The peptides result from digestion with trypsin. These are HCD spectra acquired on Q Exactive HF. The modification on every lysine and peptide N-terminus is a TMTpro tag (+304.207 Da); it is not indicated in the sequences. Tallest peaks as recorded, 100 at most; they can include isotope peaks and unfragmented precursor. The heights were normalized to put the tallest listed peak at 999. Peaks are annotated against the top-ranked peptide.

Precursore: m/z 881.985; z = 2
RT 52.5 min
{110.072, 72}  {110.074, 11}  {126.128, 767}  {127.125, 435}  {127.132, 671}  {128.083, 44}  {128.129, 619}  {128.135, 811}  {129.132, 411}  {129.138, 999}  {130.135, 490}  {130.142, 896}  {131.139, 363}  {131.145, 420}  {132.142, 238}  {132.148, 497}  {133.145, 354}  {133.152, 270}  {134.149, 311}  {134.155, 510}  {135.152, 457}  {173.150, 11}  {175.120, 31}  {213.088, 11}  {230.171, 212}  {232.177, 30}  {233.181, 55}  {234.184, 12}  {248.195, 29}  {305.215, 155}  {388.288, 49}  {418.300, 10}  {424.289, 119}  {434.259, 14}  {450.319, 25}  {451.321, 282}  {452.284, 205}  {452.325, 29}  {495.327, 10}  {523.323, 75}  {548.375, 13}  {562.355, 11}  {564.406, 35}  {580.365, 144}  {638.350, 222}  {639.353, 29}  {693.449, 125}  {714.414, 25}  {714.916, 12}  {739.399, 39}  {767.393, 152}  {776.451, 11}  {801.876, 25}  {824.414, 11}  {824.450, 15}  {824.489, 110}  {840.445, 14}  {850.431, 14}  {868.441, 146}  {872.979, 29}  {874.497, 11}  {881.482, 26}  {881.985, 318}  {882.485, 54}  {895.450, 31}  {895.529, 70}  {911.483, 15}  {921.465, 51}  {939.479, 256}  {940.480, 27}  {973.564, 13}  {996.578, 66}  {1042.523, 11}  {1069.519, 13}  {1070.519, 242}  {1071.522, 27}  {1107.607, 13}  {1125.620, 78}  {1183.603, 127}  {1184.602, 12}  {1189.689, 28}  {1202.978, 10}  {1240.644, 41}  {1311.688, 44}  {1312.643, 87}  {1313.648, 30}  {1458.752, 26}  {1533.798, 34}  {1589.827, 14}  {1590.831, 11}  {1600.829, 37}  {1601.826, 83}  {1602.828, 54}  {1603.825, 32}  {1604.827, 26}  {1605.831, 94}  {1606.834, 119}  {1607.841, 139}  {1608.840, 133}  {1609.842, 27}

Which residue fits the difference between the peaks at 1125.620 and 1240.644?
Peak-to-peak difference 115.024; matches aspartate (D), residue mass 115.027.

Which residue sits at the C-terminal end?
K, that is, lysine.

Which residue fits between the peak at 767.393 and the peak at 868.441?
Gap 101.048: threonine (T), residue mass 101.048.

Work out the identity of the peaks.
451.321: y1; 580.365: y2; 693.449: y3; 824.489: y4; 895.529: y5; 996.578: y6; 1125.620: y7; 1240.644: y8; 1311.688: y9; 452.284: b1; 523.323: b2; 638.350: b3; 767.393: b4; 868.441: b5; 939.479: b6; 1070.519: b7; 1183.603: b8; 1312.643: b9; 562.355: y2-H2O; 1107.607: y7-H2O; 850.431: b5-H2O; 921.465: b6-H2O; 424.289: a1; 495.327: a2; 739.399: a4; 840.445: a5; 911.483: a6; 1042.523: a7; 872.979: prec-H2O²⁺; 881.985: prec²⁺; 305.215: tag ion; 126.128: tag reporter; 127.125: tag reporter; 127.132: tag reporter; 128.129: tag reporter; 128.135: tag reporter; 129.132: tag reporter; 129.138: tag reporter; 130.135: tag reporter; 130.142: tag reporter; 131.139: tag reporter; 131.145: tag reporter; 132.142: tag reporter; 132.148: tag reporter; 133.145: tag reporter; 133.152: tag reporter; 134.149: tag reporter; 134.155: tag reporter; 135.152: tag reporter; 452.325: y1 13C; 639.353: b3 13C; 882.485: prec²⁺ 13C; 940.480: b6 13C; 1071.522: b7 13C; 1184.602: b8 13C; 1313.648: b9 13C

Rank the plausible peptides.
FADETAMLEK
Posterior probability: 99%